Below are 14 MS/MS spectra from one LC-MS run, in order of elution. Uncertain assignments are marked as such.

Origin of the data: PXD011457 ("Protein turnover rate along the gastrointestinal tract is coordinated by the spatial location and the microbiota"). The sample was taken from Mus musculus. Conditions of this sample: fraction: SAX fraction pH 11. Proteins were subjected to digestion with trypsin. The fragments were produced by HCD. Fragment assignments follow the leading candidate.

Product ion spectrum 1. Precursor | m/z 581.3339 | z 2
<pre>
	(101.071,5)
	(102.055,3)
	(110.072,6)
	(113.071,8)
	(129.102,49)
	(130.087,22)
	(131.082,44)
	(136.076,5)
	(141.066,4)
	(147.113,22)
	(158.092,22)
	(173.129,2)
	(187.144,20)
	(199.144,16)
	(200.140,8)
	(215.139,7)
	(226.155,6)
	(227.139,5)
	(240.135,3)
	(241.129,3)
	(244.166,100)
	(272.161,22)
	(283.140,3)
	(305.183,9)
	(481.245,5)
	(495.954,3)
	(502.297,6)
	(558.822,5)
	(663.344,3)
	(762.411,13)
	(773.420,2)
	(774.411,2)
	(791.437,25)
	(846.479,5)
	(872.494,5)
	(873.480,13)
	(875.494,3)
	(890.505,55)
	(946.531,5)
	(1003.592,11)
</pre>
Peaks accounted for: imm Q = 101.071; y1-H2O = 129.102; y1-NH3 = 130.087; a1 = 131.082; y1 = 147.113; a2 = 244.166; b2 = 272.161; y3 = 305.183; y9 2+ = 502.297; y7-H2O = 773.420; y7-NH3 = 774.411; y7 = 791.437; y8-H2O = 872.494; y8-NH3 = 873.480; y8 = 890.505; y9 = 1003.592
Top hit: [Carbamidomethyl]-TLVTRTQGTK - 85%
Theoretical neutral mass: 1160.6513 Da | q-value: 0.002 | Order taken from the database: T4-Q7, G8-T9

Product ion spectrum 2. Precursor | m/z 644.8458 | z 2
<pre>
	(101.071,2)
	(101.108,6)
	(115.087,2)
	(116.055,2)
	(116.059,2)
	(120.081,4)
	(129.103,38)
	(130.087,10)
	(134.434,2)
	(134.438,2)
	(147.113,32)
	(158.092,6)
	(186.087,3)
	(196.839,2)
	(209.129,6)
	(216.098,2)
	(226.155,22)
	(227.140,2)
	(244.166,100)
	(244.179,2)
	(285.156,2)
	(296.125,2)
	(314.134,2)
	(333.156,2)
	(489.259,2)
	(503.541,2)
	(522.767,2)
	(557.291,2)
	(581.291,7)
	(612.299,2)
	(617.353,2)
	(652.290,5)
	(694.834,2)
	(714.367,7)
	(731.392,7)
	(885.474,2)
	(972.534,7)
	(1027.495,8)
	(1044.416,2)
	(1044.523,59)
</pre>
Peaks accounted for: imm K = 101.108; imm F = 120.081; y1-H2O = 129.103; y1-NH3 = 130.087; y1 = 147.113; a2 = 158.092; b2 = 186.087; y2-H2O = 226.155; y2-NH3 = 227.140; y2 = 244.166; internal PTD-H2O = 296.125; internal PTD = 314.134; b3 = 333.156; b4 = 489.259; b9 2+ = 522.767; y5 = 557.291; b5 = 617.353; b6-NH3 = 714.367; b6 = 731.392; b9-NH3 = 1027.495; b9 = 1044.523
Top hit: NAFRKNPTDPK isolated at M+1 - 99%
Theoretical neutral mass: 1286.6731 Da | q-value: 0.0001 | Order taken from the database: N1-A2, P7-D9

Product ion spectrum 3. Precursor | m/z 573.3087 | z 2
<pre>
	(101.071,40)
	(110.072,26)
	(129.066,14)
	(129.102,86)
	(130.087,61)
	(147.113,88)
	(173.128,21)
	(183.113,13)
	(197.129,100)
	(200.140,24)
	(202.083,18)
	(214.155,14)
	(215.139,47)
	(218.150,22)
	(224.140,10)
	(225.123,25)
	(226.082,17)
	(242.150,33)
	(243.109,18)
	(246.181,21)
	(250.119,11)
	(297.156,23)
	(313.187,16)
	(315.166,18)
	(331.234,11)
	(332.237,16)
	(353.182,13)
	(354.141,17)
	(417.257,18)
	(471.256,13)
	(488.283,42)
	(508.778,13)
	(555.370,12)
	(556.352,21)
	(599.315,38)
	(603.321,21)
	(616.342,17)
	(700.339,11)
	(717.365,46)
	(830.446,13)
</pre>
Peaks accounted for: y1-H2O = 129.102; y1-NH3 = 130.087; y1 = 147.113; a2 = 173.128; b2-H2O = 183.113; b3-H2O = 297.156; b3 = 315.166; y3 = 417.257; y5 = 603.321; y6-NH3 = 700.339; y6 = 717.365; y7 = 830.446
Top hit: LSNLNADRNK isolated at M+1 - 99%
Theoretical neutral mass: 1143.5996 Da | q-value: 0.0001 | Order taken from the database: L1-N3, A6-D7, R8-N9

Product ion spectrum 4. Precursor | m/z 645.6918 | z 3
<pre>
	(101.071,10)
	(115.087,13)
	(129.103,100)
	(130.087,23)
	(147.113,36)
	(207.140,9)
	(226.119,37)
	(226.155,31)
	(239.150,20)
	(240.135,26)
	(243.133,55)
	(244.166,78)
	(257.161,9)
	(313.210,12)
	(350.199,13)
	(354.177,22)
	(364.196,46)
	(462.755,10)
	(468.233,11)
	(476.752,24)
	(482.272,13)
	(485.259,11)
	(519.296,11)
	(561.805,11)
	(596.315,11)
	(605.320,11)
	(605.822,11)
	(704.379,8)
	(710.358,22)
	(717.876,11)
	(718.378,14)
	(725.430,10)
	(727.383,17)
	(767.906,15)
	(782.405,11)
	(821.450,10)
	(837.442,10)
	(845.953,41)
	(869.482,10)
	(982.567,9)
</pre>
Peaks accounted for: imm Q = 101.071; y1-H2O = 129.103; y1-NH3 = 130.087; y1 = 147.113; internal PQ = 226.119; y2-H2O = 226.155; b4 2+ = 243.133; y2 = 244.166; internal QK = 257.161; b2 = 313.210; internal PQQ = 354.177; b6 2+ = 364.196; b4-NH3 = 468.233; b8 2+ = 476.752; internal PQQK = 482.272; b4 = 485.259; b10 2+ = 561.805; b11-H2O 2+ = 596.315; b11 2+ = 605.320; b11 2+ M+1 = 605.822; b6-NH3 = 710.358; b13 2+ = 717.876; b13 2+ M+1 = 718.378; y6 = 725.430; b6 = 727.383; b15-NH3 2+ = 837.442; b15 2+ = 845.953; y8 = 869.482; y9 = 982.567
Top hit: RRGDLEPQLGSPQQKPK isolated at M+1 - 99%
Theoretical neutral mass: 1933.0494 Da | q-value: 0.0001 | Order taken from the database: G3-D4, L5-E6, P7-Q8, P12-Q13, Q14-K15

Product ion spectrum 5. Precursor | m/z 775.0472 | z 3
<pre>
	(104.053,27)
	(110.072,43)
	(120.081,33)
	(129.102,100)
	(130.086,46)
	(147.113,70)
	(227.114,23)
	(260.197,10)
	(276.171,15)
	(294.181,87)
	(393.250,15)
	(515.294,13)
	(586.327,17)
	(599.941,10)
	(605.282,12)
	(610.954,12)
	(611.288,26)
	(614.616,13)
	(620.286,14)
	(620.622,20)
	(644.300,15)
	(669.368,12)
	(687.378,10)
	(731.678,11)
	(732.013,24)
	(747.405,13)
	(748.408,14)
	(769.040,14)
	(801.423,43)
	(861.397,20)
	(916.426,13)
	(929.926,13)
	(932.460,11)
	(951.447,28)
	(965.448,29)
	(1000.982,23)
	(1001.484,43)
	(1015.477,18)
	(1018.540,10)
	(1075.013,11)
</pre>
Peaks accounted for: imm M = 104.053; imm H = 110.072; imm F = 120.081; y1-H2O = 129.102; y1-NH3 = 130.086; y1 = 147.113; b2-NH3 = 227.114; y2-H2O = 276.171; y2 = 294.181; y3 = 393.250; b5 = 515.294; b6 = 586.327; b7-H2O = 669.368; b7 = 687.378; prec-NH3 3+ = 769.040; b8 = 801.423; b16 2+ = 861.397; b17 2+ = 929.926; b9 = 932.460; b18 2+ = 965.448; y9 = 1018.540
Top hit: SRTVAATNMNEESSRSHAVFK isolated at M+1 - 99%
Theoretical neutral mass: 2321.1182 Da | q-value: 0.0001 | Order taken from the database: S1-A5, N10-E12, S13-S16

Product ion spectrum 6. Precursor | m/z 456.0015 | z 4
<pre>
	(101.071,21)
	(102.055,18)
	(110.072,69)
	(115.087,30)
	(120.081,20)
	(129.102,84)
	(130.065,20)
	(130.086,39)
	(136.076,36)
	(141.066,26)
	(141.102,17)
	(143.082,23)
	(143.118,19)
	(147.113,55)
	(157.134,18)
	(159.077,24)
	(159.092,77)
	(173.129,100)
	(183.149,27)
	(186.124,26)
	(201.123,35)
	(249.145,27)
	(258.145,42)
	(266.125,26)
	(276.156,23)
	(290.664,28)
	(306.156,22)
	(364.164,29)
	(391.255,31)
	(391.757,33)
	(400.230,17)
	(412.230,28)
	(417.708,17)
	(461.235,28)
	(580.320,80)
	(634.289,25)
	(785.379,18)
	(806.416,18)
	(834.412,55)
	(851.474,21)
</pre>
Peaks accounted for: imm Q = 101.071; imm H = 110.072; y1-H2O = 129.102; y1-NH3 = 130.086; imm Y = 136.076; y1 = 147.113; a2 = 173.129; b2 = 201.123; y2-NH3 = 258.145; internal HQ = 266.125; y5 2+ = 290.664; internal PAH = 306.156; y3 = 412.230; b7 2+ = 417.708; y5 = 580.320; a7 = 806.416; b7 = 834.412
Top hit: TVDRYQAPPIVPAHQK isolated at M+1 - 85%
Theoretical neutral mass: 1818.9741 Da | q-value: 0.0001 | Order taken from the database: T1-V2, D3-A7, P8-V11, P12-A13, H14-Q15

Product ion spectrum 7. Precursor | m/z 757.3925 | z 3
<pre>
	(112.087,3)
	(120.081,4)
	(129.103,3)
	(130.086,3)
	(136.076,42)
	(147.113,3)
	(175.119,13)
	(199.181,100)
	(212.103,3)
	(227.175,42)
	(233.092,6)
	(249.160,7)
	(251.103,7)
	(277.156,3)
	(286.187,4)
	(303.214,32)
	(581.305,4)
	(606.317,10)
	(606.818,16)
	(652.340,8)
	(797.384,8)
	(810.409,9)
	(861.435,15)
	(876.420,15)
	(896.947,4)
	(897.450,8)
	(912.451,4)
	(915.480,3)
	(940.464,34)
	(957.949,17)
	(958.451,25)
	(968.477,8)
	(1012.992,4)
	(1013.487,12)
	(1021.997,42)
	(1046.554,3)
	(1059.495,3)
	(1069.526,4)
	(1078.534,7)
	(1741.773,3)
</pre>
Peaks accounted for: imm R-NH3 = 112.087; y1-H2O = 129.103; y1-NH3 = 130.086; imm Y = 136.076; y1 = 147.113; a2 = 199.181; internal GPG = 212.103; b2 = 227.175; internal YS-H2O = 233.092; internal LY-CO = 249.160; internal YS = 251.103; internal LY = 277.156; y2-NH3 = 286.187; y2 = 303.214; y4 = 581.305; y5 = 652.340; y7 = 810.409; y17 2+ = 861.435; y18 2+ = 896.947; y18 2+ M+1 = 897.450; y19 2+ = 940.464; y9 = 968.477; y20-H2O 2+ = 1012.992; y20-NH3 2+ = 1013.487; y20 2+ = 1021.997; b10 = 1046.554; y10 = 1069.526; y21 2+ = 1078.534
Top hit: ILYSAPRSTGPGTGTGTAYDRK isolated at M+1 - 99%
Theoretical neutral mass: 2268.1499 Da | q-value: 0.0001 | Order taken from the database: P6-G10, P11-G12, G14-T15, G16-T17, Y19-D20

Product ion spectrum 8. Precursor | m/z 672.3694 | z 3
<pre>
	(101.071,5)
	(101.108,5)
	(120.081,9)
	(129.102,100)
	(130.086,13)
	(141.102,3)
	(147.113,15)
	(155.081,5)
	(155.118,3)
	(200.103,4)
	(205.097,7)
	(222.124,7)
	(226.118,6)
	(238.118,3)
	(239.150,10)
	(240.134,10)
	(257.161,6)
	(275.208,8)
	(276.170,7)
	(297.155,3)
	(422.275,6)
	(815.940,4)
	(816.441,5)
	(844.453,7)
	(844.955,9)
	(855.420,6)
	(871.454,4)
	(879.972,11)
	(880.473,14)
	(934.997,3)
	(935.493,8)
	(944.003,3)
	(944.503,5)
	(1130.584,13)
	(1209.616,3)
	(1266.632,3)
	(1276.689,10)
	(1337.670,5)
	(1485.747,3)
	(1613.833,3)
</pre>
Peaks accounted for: a1 = 101.071; imm K = 101.108; imm F = 120.081; b2 = 200.103; y2-NH3 = 257.161; y15 2+ = 844.453; y15 2+ M+1 = 844.955; b16 2+ = 871.454; y17-H2O 2+ = 934.997; y17-NH3 2+ = 935.493; y17 2+ = 944.003; y17 2+ M+1 = 944.503; b11-H2O = 1130.584; b12 = 1276.689
Top hit: QAKMAFVN[Deamidated]SVAKPPRDVR - 20%; or M[Oxidation]INLSVPGTIDERAINKK - 10%

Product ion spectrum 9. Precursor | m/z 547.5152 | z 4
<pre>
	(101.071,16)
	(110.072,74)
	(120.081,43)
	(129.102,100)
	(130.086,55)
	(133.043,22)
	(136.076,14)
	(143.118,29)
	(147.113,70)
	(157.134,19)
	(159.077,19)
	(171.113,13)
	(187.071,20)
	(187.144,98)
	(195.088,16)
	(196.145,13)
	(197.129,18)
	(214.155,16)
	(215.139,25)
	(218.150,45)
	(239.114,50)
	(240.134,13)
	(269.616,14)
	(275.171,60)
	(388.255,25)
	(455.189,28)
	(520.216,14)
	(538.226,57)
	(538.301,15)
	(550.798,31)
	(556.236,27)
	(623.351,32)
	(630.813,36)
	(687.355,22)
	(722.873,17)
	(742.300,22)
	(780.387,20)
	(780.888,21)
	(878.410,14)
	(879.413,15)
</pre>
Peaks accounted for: imm H = 110.072; y1-H2O = 129.102; y1-NH3 = 130.086; imm C(cam) = 133.043; internal IG-CO = 143.118; y1 = 147.113; internal AD-CO = 159.077; internal IG = 171.113; internal AD = 187.071; y2 = 218.150; b2 = 239.114; b5-H2O 2+ = 269.616; y3 = 275.171; y4 = 388.255; b4 = 455.189; b5-H2O = 538.226; y10 2+ = 550.798; b5 = 556.236; y11 2+ = 630.813; y12 2+ = 687.355; y13 2+ = 722.873; b7 = 742.300; y14 2+ = 780.387; y14 2+ M+1 = 780.888
Top hit: HTSETADALC[Carbamidomethyl]PRC[Carbamidomethyl]AEVIGAK isolated at M+1 - 99%
Theoretical neutral mass: 2185.0256 Da | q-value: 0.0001 | Order taken from the database: H1-T2, S3-E4, P11-V16

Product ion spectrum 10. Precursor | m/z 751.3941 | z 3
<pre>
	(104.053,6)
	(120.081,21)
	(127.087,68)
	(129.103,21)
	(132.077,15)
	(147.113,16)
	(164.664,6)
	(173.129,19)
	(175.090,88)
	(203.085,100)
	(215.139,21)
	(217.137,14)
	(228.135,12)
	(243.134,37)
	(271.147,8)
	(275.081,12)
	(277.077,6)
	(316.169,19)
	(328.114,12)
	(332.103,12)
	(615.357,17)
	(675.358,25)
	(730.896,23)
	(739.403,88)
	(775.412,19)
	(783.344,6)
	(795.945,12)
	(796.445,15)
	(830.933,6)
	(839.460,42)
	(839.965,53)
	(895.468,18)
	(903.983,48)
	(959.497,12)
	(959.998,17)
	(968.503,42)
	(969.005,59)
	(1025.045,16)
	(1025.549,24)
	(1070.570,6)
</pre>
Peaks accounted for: imm M = 104.053; y1-H2O = 129.103; y1 = 147.113; a2 = 175.090; b2 = 203.085; internal LE-CO = 215.139; internal LE = 243.134; b3 = 316.169; y5 = 615.357; y13-NH3 2+ = 730.896; y13 2+ = 739.403; y14 2+ = 795.945; y14 2+ M+1 = 796.445; y15 2+ = 839.460; y15 2+ M+1 = 839.965; y16-NH3 2+ = 895.468; y16 2+ = 903.983; y17-H2O 2+ = 959.497; y17-NH3 2+ = 959.998; y17 2+ = 968.503; y17 2+ M+1 = 969.005; y18 2+ = 1025.045; y18 2+ M+1 = 1025.549
Top hit: AMLEESLPSSLGQRHPSRQK isolated at M+1 - 90%
Theoretical neutral mass: 2250.1539 Da | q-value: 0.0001 | Order taken from the database: A1-M2, P8-H15, P16-Q19

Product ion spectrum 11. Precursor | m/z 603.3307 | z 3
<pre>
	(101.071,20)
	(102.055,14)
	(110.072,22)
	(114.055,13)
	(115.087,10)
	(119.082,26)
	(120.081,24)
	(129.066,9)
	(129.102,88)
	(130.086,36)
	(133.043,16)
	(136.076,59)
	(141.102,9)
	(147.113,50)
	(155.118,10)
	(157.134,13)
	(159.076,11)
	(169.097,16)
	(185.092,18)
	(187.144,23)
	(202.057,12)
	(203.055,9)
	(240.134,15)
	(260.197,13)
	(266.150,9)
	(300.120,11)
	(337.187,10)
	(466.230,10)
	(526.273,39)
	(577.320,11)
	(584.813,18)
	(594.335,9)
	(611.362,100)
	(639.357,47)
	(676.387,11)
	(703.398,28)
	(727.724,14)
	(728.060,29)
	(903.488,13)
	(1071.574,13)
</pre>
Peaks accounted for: imm E = 102.055; y1-H2O = 129.102; y1-NH3 = 130.086; y1 = 147.113; internal PAA = 240.134; internal PPA = 266.150; internal PPAA = 337.187; internal PPAAE = 466.230; b6 = 526.273; y12 2+ = 584.813; a7 = 611.362; b7 = 639.357; y7 = 703.398; y11 = 1071.574
Top hit: RASGPGIPPAAEPSALSTK isolated at M+1 - 90%
Theoretical neutral mass: 1805.9636 Da | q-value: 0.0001 | Order taken from the database: R1-G6, P9-E12, P13-T18

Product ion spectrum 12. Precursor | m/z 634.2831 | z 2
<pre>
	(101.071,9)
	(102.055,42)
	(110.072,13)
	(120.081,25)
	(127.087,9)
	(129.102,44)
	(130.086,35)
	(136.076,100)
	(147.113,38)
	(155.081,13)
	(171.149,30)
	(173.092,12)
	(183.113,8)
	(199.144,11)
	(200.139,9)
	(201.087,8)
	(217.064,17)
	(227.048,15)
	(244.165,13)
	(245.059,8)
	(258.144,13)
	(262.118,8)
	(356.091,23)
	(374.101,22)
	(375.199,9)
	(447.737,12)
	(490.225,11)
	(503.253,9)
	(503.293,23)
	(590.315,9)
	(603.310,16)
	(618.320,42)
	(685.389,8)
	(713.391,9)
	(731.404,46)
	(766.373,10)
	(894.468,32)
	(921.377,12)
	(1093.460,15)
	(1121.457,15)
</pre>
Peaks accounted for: imm E = 102.055; y1-H2O = 129.102; y1-NH3 = 130.086; imm Y = 136.076; y1 = 147.113; internal AE-CO = 173.092; internal AE = 201.087; a2 = 217.064; b2-H2O = 227.048; b2 = 245.059; y2-H2O = 258.144; b3-H2O = 356.091; b3 = 374.101; y7 2+ = 447.737; y8-H2O 2+ = 503.253; y4 = 503.293; y5 = 618.320; y6-H2O = 713.391; y6 = 731.404; y7 = 894.468; b7 = 921.377; a9 = 1093.460; b9 = 1121.457
Top hit: C[Pyro-carbamidomethyl]TEYLDRAEK - 75%

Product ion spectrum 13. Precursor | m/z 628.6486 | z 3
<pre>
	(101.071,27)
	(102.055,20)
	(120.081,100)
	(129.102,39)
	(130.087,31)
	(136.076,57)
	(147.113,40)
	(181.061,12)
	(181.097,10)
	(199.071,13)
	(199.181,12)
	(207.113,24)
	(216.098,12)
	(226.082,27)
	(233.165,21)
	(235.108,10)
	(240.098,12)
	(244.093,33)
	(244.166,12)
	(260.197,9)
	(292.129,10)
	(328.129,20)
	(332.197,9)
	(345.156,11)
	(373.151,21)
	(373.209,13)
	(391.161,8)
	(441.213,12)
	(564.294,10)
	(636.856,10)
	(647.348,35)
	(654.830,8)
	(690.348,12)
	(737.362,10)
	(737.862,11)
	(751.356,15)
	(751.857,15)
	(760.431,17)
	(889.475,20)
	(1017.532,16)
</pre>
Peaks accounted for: imm Q = 101.071; a1 = 102.055; imm F = 120.081; y1-H2O = 129.102; y1-NH3 = 130.087; imm Y = 136.076; y1 = 147.113; internal AY-CO = 207.113; a2 = 216.098; b2-H2O = 226.082; internal AY = 235.108; b2 = 244.093; internal YQ = 292.129; internal FIA = 332.197; b3-H2O = 373.151; b3 = 391.161; y9-H2O 2+ = 564.294; y5 = 647.348; y10 2+ = 654.830; y11 2+ = 690.348; y6 = 760.431; y7 = 889.475; y8 = 1017.532
Top hit: ENFIAYQQEISQREK isolated at M+1 - 99%
Theoretical neutral mass: 1881.9221 Da | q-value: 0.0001 | Order taken from the database: E1-N2, Y6-Q7, S11-E14

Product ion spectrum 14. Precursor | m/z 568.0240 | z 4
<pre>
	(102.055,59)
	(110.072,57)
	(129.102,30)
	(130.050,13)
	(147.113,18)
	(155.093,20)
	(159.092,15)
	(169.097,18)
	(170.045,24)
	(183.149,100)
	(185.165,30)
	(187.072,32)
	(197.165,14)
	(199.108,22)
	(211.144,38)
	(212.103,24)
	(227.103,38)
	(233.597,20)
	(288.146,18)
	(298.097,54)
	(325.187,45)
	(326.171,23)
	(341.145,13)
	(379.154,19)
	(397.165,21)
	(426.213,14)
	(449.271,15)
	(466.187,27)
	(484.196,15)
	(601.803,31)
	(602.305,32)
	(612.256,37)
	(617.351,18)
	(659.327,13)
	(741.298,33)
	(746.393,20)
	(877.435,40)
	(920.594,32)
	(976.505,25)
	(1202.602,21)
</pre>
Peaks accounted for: imm E = 102.055; imm H = 110.072; y1-H2O = 129.102; y1 = 147.113; imm W = 159.092; internal PI-CO = 183.149; internal GE = 187.072; internal EP-CO = 199.108; internal PI = 211.144; internal NP = 212.103; internal EP = 227.103; b4-H2O 2+ = 233.597; b2 = 298.097; internal PIN = 325.187; y7 3+ = 326.171; internal NPE = 341.145; b3-H2O = 379.154; b3 = 397.165; b4-H2O = 466.187; b4 = 484.196; y9 2+ = 601.803; y9 2+ M+1 = 602.305; b6 = 612.256; y4 = 617.351; b7 = 741.298; y5 = 746.393; y6 = 877.435; y7 = 976.505; y9 = 1202.602
Top hit: HC[Carbamidomethyl]VSAGEPINPEVMEQWRK isolated at M+2 - 95%
Theoretical neutral mass: 2266.0623 Da | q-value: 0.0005 | Order taken from the database: H1-C2, A5-G6, P8-N10, P11-E12, Q16-R18